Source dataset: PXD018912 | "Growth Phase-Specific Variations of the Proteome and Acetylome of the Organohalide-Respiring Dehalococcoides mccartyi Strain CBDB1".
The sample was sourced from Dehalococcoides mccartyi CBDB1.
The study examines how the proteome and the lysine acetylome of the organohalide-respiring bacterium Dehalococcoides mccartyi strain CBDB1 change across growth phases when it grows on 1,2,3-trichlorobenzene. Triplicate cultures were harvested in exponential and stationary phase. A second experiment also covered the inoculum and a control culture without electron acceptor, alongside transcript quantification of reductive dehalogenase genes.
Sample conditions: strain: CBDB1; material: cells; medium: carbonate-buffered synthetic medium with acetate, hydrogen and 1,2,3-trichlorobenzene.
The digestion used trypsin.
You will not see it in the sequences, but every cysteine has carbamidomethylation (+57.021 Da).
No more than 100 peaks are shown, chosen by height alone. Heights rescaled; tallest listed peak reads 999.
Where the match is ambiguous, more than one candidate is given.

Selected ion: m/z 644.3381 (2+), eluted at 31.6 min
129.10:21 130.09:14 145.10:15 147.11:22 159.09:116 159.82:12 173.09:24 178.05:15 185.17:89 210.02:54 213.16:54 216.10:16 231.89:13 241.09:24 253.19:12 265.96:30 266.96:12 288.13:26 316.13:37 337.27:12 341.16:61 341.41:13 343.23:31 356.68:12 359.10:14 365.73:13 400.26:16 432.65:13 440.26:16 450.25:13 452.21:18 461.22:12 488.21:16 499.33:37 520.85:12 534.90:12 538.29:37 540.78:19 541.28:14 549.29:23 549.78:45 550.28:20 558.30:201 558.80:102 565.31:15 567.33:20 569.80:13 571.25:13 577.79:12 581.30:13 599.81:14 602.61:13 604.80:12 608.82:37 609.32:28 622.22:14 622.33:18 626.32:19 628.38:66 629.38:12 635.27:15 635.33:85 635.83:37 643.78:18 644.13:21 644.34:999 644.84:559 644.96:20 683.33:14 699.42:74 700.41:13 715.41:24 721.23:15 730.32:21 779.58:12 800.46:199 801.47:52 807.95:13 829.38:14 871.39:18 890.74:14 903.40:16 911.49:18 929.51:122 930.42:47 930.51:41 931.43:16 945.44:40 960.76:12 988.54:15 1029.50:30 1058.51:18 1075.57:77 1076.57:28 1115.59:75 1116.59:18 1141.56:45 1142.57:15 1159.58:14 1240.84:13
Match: ATWETAERPVK
Probability: 99%
Competing matches: none in contention
Chemical formula: C57H90N16O18; Precursor error: -0.2 ppm; Backbone bonds with an ion: 9 of 10; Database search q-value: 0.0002; Order not fixed by the main ion series: P9-V10
Peak annotations:
129.10  y1-H2O
130.09  y1-NH3
145.10  a2
147.11  y1
159.09  imm W
173.09  b2
288.13  int TW
316.13  int WE
341.16  b3-H2O
343.23  y3
488.21  b4
499.33  y4
549.29  y9-H2O++
549.78  y9-NH3++
550.28  y9-NH3++ isotope
558.30  y9++
558.80  y9++ isotope
571.25  b5-H2O
599.81  y10-H2O++
608.82  y10++
609.32  y10++ isotope
628.38  y5
629.38  y5 isotope
635.33  precursor-H2O++
635.83  precursor-H2O++ isotope
644.34  precursor++
644.84  precursor++ isotope
699.42  y6
700.41  y6 isotope
800.46  y7
801.47  y7 isotope
911.49  y8-H2O
929.51  y8
930.51  y8 isotope
945.44  b8
1115.59  y9
1116.59  y9 isotope
1141.56  b10
1142.57  b10 isotope